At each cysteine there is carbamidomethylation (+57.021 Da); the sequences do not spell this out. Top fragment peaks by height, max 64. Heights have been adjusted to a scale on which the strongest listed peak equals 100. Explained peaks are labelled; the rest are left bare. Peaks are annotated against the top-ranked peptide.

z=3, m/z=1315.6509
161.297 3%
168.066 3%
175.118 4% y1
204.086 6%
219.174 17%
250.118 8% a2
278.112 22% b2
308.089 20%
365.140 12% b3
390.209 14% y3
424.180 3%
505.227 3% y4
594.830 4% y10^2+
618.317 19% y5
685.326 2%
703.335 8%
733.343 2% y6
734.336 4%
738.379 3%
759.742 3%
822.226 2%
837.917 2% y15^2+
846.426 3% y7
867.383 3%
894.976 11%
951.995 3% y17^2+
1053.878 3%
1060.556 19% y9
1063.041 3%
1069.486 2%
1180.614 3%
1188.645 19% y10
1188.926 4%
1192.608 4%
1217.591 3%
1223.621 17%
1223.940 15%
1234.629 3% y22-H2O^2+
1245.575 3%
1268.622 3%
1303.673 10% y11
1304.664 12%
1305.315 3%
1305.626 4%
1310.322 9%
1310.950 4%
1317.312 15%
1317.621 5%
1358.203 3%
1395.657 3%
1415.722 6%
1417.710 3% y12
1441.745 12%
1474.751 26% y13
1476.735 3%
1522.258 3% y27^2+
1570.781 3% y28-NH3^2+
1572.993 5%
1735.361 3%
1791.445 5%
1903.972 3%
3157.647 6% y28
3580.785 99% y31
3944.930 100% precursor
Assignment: NYSPYYNTIDDLKDQIVDLTVGNN(deam)KTLLDIDNTR, 90%
Monoisotopic mass: 3943.9327 Da | Intensity explained: 62% | Bond coverage: 17 of 33 | Protein: Keratin, type I cytoskeletal 9 (KRT9, P35527) | Protein's organism: Homo sapiens | Precursor neutral mass: 3943.931 Da

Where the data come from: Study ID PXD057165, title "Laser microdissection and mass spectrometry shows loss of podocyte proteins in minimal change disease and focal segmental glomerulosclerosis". This one is from Homo sapiens. Recorded for this sample: material: kidney glomeruli (laser-microdissected, FFPE biopsy); clinical group: primary focal segmental glomerulosclerosis. Protease used: trypsin. The peptides were measured on Q Exactive.